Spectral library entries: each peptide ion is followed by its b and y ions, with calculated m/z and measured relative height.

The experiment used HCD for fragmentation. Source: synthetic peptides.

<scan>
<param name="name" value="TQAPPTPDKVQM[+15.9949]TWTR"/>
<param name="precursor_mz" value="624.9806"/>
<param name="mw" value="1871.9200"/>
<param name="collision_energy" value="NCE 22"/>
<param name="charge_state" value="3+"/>
<mz_values>230.114 301.151 639.319 738.369 786.896 822.414</mz_values>
<intensity_values>47 42 4 13 100 67</intensity_values>
<ion>"b2" "b3" "y10 2+" "y12 2+" "y13 2+" "y14 2+"</ion>
</scan>

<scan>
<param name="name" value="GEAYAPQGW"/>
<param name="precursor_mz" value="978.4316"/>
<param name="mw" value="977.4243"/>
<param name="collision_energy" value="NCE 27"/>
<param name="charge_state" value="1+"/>
<mz_values>205.097 258.108 390.177 421.172 487.230 492.209 558.267 589.262 717.320 774.342</mz_values>
<intensity_values>1 5 4 2 100 4 15 1 3 2</intensity_values>
<ion>"y1" "b3" "y3" "b4" "y4" "b5" "y5" "b6" "b7" "b8"</ion>
</scan>

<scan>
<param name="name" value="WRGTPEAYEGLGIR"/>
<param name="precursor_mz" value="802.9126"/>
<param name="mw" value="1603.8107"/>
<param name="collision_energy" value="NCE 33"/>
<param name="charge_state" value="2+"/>
<mz_values>175.119 288.203 343.188 345.224 400.209 501.257 515.330 545.751 552.788 574.262 644.373 659.315 709.873 727.352 798.389 807.436 878.473 961.453 1007.516 1090.495 1104.568 1147.517 1205.616 1260.601 1262.638 1317.622 1430.706</mz_values>
<intensity_values>83 5 45 9 6 22 81 5 7 5 11 5 19 33 18 15 48 13 14 36 100 25 13 13 92 29 15</intensity_values>
<ion>"y1" "y2" "b2" "y3" "b3" "b4" "y5" "b9 2+" "y10 2+" "b10 2+" "y6" "b12 2+" "y13 2+" "b6" "b7" "y7" "y8" "b8" "y9" "b9" "y10" "b10" "y11" "b11" "y12" "b12" "b13"</ion>
</scan>

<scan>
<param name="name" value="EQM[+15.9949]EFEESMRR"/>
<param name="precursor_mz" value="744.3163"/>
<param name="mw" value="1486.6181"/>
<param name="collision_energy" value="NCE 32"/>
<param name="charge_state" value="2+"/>
<mz_values>175.119 258.108 339.671 405.144 477.727 542.248 549.293 678.335 679.795 954.446 1313.514</mz_values>
<intensity_values>100 47 12 10 52 34 39 28 32 13 11</intensity_values>
<ion>"y1" "b2" "y5 2+" "b3" "y7 2+" "y8 2+" "y4" "y5" "y10 2+" "y7" "b10"</ion>
</scan>

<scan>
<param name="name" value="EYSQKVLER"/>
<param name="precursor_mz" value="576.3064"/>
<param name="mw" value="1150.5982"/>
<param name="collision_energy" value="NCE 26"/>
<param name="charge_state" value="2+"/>
<mz_values>175.119 293.113 304.162 322.708 380.145 386.737 417.246 430.253 508.204 511.785 516.314 636.299 644.409 735.367 772.468 848.451 859.500 977.494</mz_values>
<intensity_values>31 23 15 3 5 6 59 100 5 77 75 4 58 13 26 4 74 9</intensity_values>
<ion>"y1" "b2" "y2" "y5 2+" "b3" "y6 2+" "y3" "y7 2+" "b4" "y8 2+" "y4" "b5" "y5" "b6" "y6" "b7" "y7" "b8"</ion>
</scan>

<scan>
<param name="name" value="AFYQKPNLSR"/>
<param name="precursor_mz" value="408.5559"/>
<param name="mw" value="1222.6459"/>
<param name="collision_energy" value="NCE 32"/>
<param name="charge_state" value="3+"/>
<mz_values>175.119 219.113 262.151 293.669 357.716 375.235 421.746 489.278 503.277 576.812 586.331 714.426 842.484</mz_values>
<intensity_values>6 7 4 6 13 3 2 5 9 2 100 26 4</intensity_values>
<ion>"y1" "b2" "y2" "y5 2+" "y6 2+" "y3" "y7 2+" "y4" "y8 2+" "y9 2+" "y5" "y6" "y7"</ion>
</scan>

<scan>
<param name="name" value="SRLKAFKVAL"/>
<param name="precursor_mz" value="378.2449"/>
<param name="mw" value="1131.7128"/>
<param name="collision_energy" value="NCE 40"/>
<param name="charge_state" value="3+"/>
<mz_values>132.102 203.139 244.140 278.682 352.216 357.224 416.264 430.302 465.798 485.319 501.316 556.357 703.425 831.520</mz_values>
<intensity_values>53 12 100 14 3 27 14 6 3 30 2 18 15 6</intensity_values>
<ion>"y1" "y2" "b2" "b5 2+" "b6 2+" "b3" "b7 2+" "y4" "b8 2+" "b4" "b9 2+" "b5" "b6" "b7"</ion>
</scan>

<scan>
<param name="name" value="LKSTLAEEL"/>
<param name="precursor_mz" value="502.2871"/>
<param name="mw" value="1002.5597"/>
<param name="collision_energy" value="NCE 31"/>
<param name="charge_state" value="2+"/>
<mz_values>132.102 242.186 261.145 307.697 329.218 372.219 390.187 430.266 436.740 461.224 543.350 574.308 614.387 743.430 872.472 890.483</mz_values>
<intensity_values>100 14 19 1 3 6 6 6 9 6 18 3 22 49 52 10</intensity_values>
<ion>"y1" "b2" "y2" "b6 2+" "b3" "b7 2+" "y3" "b4" "b8 2+" "y4" "b5" "y5" "b6" "b7" "b8" "y8"</ion>
</scan>

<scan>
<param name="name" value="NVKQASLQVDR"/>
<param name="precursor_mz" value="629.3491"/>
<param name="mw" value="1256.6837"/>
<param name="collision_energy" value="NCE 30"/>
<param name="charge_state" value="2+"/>
<mz_values>175.119 214.119 290.146 342.214 389.214 470.272 517.273 522.793 541.309 572.328 628.341 630.357 717.389 788.426 869.484 916.485 1044.580 1083.579</mz_values>
<intensity_values>15 18 4 7 5 16 8 100 6 11 1 9 30 60 2 90 48 2</intensity_values>
<ion>"y1" "b2" "y2" "b3" "y3" "b4" "y4" "y9 2+" "b5" "y10 2+" "b6" "y5" "y6" "y7" "b8" "y8" "y9" "b10"</ion>
</scan>

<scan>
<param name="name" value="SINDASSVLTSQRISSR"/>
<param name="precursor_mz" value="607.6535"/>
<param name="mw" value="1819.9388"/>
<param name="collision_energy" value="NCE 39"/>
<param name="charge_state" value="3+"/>
<mz_values>175.119 201.123 262.151 315.166 349.183 373.717 417.233 430.193 462.267 467.757 524.299 573.833 617.349 660.865 696.384 753.897 780.405 810.919 833.459 934.506 1047.591 1146.659</mz_values>
<intensity_values>40 41 7 6 11 2 7 2 13 11 23 16 30 68 95 31 2 100 5 6 4 2</intensity_values>
<ion>"y1" "b2" "y2" "b3" "y3" "y6 2+" "y7 2+" "b4" "y4" "y8 2+" "y9 2+" "y10 2+" "y11 2+" "y12 2+" "y13 2+" "y14 2+" "b15 2+" "y15 2+" "y7" "y8" "y9" "y10"</ion>
</scan>

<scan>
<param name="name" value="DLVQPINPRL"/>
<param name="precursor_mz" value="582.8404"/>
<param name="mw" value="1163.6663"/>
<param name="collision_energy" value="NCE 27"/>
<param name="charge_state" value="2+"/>
<mz_values>229.118 328.187 355.221 385.256 419.251 456.245 468.785 499.299 612.383 709.436 837.494 936.562</mz_values>
<intensity_values>43 27 9 12 5 5 2 7 3 100 25 4</intensity_values>
<ion>"b2" "b3" "y6 2+" "y3" "y7 2+" "b4" "y8 2+" "y4" "y5" "y6" "y7" "y8"</ion>
</scan>